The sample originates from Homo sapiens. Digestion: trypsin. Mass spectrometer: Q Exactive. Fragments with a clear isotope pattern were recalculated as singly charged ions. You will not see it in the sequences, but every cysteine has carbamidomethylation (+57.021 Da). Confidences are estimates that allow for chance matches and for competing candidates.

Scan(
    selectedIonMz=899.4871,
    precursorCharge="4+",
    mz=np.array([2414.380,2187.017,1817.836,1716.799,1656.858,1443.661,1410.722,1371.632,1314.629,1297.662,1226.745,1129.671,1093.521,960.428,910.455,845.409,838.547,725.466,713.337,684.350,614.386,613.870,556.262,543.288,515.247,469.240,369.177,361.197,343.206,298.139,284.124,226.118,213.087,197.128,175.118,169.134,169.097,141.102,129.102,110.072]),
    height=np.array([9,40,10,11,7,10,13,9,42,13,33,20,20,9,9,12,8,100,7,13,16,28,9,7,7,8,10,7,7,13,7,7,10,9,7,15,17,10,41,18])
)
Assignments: imm(H) = 110.072; y(1) = 175.118; b(2)-H2O = 213.087; b(3)-H2O = 284.124; internal PENK = 469.240; y(11)++ = 613.870; b(7) = 713.337; y(6) = 725.466; y(7) = 838.547; y(10) = 1129.671; y(11) = 1226.745; y(23) = 2414.380
Top hit: ETAPVSQPENKPESKPGPVGPELPPGHIPIQVIR
Confidence: weak, 60%
Measured neutral mass: 3593.919 Da